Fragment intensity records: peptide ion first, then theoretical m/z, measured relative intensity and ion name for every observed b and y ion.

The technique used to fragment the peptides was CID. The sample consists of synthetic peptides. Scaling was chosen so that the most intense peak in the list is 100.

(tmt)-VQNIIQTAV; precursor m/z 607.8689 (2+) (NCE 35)
418.230 20 y4
531.314 20 y5
684.424 40 b4
797.508 100 b5
925.567 60 b6

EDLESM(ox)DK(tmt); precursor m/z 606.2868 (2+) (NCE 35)
245.077 11 b2
358.161 12 b3
363.189 24 y4^2
376.276 62 y1
427.710 29 y5^2
484.252 76 y6^2
487.203 28 b4
491.303 100 y2
574.235 66 b5
638.338 39 y3
721.271 8 b6
725.370 92 y4
836.298 8 b7
854.413 13 y5

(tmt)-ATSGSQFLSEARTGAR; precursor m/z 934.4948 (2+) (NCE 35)
301.207 13 b1
402.255 9 b2
404.225 17 y4
489.287 17 b3
546.308 9 b4
560.326 4 y5
618.328 9 y11^2
631.363 83 y6
633.341 13 b5
661.844 9 y12^2
690.355 17 y13^2
732.886 26 b12^2
733.871 22 y14^2
760.406 9 y7
761.399 35 b6
783.410 9 b13^2
784.395 26 y15^2
811.920 13 b14^2
847.438 78 y8
908.468 65 b7
960.522 9 y9
1021.552 35 b8
1107.591 13 y10
1108.584 30 b9
1235.649 9 y11
1237.626 100 b10
1308.663 13 b11
1322.681 17 y12
1379.703 9 y13
1464.764 17 b12
1466.735 9 y14
1565.812 4 b13
1567.782 4 y15
1622.834 9 b14
1693.871 52 b15

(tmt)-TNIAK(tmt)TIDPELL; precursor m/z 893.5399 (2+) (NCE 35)
471.281 2 y4
544.347 2 b6^2
558.345 1 b3
600.889 4 b7^2
658.403 100 b8^2
771.451 8 b10^2
827.993 13 b11^2
986.640 1 b5
1157.698 1 y8
1200.772 1 b7
1315.799 7 b8

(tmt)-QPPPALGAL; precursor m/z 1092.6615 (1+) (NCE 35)
358.229 4 b1
455.282 1 b2
541.334 7 y6
638.387 18 y7
720.424 3 b5
735.440 100 y8
833.508 10 b6
890.530 3 b7
961.567 7 b8

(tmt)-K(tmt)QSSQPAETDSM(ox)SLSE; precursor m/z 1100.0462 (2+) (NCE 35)
435.209 1 y4
587.428 9 b1
657.875 17 b8^2
669.276 3 y6
708.398 8 b9^2
715.487 7 b2
765.912 99 b10^2
784.303 3 y7
802.519 6 b3
809.428 16 b11^2
882.946 18 b12^2
885.351 26 y8
889.551 8 b4
926.462 24 b13^2
983.004 34 b14^2
1014.393 2 y9
1017.609 100 b5
1026.520 29 b15^2
1182.483 24 y11
1185.699 13 b7
1310.542 1 y12
1314.742 25 b8
1397.574 2 y13
1415.789 9 b9
1484.606 1 y14
1530.816 22 b10
1617.848 3 b11

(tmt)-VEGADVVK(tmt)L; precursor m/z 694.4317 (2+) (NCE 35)
329.239 29 b1
458.281 50 b2
489.360 43 y2
515.303 11 b3
530.316 1 y8^2
586.340 19 b4
588.428 29 y3
628.884 100 b8^2
687.497 72 y4
701.367 77 b5
800.435 28 b6
802.524 18 y5
873.561 8 y6
899.504 31 b7
930.582 54 y7
1059.625 49 y8

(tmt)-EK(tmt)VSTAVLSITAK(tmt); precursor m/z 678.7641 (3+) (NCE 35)
331.226 2 y4^2
359.213 5 b1
376.276 25 y1
408.273 4 b3^2
447.313 40 y2
451.789 7 b4^2
480.818 3 y7^2
502.313 23 b5^2
516.337 5 y8^2
537.832 66 b6^2
548.361 94 y3
587.366 100 b7^2
643.908 88 b8^2
661.445 28 y4
687.424 68 b9^2
716.471 1 b2
743.966 18 b10^2
748.477 64 y5
794.490 50 b11^2
815.539 1 b3
830.008 4 b12^2
838.540 4 y12^2
861.561 31 y6
902.571 3 b4
960.629 6 y7
1031.666 2 y8
1074.656 4 b6
1132.714 1 y9
1173.724 5 b7
1219.746 1 y10
1286.808 2 b8

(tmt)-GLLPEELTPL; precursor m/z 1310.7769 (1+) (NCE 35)
400.276 4 b2
513.360 22 b3
739.455 9 b5
798.424 3 y7
868.498 27 b6
911.508 1 y8
981.582 40 b7
1082.630 100 b8
1179.682 4 b9

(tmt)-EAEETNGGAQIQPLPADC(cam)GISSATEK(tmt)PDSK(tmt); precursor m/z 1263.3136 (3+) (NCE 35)
359.213 1 b1
376.276 2 y1
430.250 11 b2
463.308 35 y2
516.826 10 y5^2
559.292 12 b3
578.335 2 y3
581.348 2 y6^2
631.871 2 y7^2
667.390 2 y8^2
675.387 25 y4
688.335 11 b4
710.906 5 y9^2
754.422 8 y10^2
789.383 7 b5
810.964 1 y11^2
839.475 4 y12^2
903.426 10 b6
919.490 28 y13^2
960.447 7 b7
977.004 7 y14^2
1012.522 3 y15^2
1017.469 15 b8
1032.645 15 y5
1061.049 97 y16^2
1088.506 20 b9
1117.591 7 y17^2
1161.688 7 y6
1166.117 100 y18^2
1216.564 26 b10
1230.146 4 y19^2
1286.688 11 y20^2
1329.648 34 b11
1333.773 7 y8
1350.718 5 y21^2
1386.236 5 y22^2
1414.747 6 y23^2
1420.805 7 y9
1457.707 58 b12
1500.279 7 y25^2
1507.837 16 y10
1550.803 7 y26^2
1554.760 3 b13
1557.277 22 b26^2
1615.324 4 y27^2
1663.317 38 b28^2
1667.844 31 b14
1677.942 4 y12
1679.845 4 y28^2
1706.833 3 b29^2
1715.364 5 y29^2
1764.897 1 b15
1835.934 3 b16
1837.973 4 y13
1950.961 10 b17
1953.000 8 y14

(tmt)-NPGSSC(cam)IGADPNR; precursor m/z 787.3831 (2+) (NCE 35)
344.213 14 b1
386.215 78 y3
498.287 2 b3
585.319 2 b4
615.780 2 y12^2
629.300 3 y6
672.351 2 b5
742.384 3 y7
832.382 3 b6
902.415 1 y8
945.466 5 b7
989.447 2 y9
1002.488 2 b8
1073.525 4 b9
1076.479 1 y10
1133.500 1 y11
1188.552 100 b10
1230.553 22 y12
1399.647 1 b12